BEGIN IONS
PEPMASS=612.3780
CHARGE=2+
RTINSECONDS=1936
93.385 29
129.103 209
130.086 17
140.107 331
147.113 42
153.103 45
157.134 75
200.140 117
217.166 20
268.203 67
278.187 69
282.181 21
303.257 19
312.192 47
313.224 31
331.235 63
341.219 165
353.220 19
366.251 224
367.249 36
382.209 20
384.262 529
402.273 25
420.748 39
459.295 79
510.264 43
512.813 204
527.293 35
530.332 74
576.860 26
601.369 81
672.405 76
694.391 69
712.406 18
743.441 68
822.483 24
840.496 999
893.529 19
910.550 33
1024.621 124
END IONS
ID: AKK(prop)PAAAAGAK(prop)K - good
Calculated monoisotopic mass: 1222.7398 Da
Precursor mass error: +1.4 ppm
Share of listed intensity explained: 74%
Cleavages seen: 11 of 11
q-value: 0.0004
Protein match: Histone H1.4 (H1-4, P10412)
Order taken from the database: none
Fragment ions: y1-H2O 129.103, y1-NH3 130.086, y1 147.113, b2 200.140, internal K(prop)P 282.181, y2-H2O 313.224, y2 331.235, internal K(prop)PA 353.220, b3-H2O 366.251, internal PAAAA 382.209, b3 384.262, y3 402.273, y9(2+) 420.748, y4 459.295, y10(2+) 512.813, y5 530.332, y11(2+) 576.860, y6 601.369, y7 672.405, y8 743.441, b9 822.483, y9 840.496, b10 893.529, y10 1024.621

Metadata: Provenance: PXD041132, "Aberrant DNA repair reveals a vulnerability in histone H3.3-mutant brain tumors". Sample origin: Homo sapiens. The sample: strain: U2OS; material: cells (histone gel bands from total extract). The peptides come from proteins digested with trypsin. Spectra were acquired by HCD fragmentation; the instrument was Q Exactive HF.